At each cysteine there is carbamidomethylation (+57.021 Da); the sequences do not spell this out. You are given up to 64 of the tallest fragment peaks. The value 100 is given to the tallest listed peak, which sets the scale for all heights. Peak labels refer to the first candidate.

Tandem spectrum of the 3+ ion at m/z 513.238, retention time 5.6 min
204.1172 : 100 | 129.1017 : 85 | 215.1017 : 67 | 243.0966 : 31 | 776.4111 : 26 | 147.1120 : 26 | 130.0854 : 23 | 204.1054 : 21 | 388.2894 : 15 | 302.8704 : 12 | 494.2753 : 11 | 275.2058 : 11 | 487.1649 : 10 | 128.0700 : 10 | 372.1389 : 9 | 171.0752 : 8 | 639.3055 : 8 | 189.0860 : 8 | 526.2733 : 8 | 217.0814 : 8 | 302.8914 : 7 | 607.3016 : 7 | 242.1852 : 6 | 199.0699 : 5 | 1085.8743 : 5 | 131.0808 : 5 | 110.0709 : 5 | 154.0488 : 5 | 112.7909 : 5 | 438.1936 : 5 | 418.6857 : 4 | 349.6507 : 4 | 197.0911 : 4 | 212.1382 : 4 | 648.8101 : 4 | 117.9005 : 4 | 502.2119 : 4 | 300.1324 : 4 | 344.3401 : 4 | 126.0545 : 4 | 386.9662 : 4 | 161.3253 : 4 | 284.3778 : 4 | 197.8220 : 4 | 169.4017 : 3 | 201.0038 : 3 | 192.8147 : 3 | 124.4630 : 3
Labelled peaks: 147.1120 y1 +K | 275.2058 y2 +K | 388.2894 y3 +L | 776.4111 y7 | 526.2733 y9(2+) +M(+15.99)K | 243.0966 b2 +(+26.02)-SE | 372.1389 b3 +E | 487.1649 b4 +D | 129.1017 y1-18 | 130.0854 y1-17 | 494.2753 y9-64(2+) | 639.3055 y11-18(2+) | 215.1017 a2
Suggested sequence: (+26.02)-SEEDM(+15.99)KGSEDLKK - high
PTMs: an acetaldehyde adduct on the N-terminus and oxidation on M5 | Theoretical neutral mass: 1536.6978 Da | Explained intensity: 53% | Backbone bonds with an ion: 7 of 12 | Source protein: Myoglobin (Mb, P04247) | Position in protein: 52-64 | Protein's organism: Mus musculus | Precursor neutral mass: 1536.692 Da | Order not shown by the fragments: S1-E2, M5-K6, G7-D10

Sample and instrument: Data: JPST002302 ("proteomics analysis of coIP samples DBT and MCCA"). The specimen is from Mus musculus. The sample: genotype: wild type; treatment: anti-DBT antibody pull-down. Protein digestion was performed with trypsin. Measured on Q Exactive (HCD).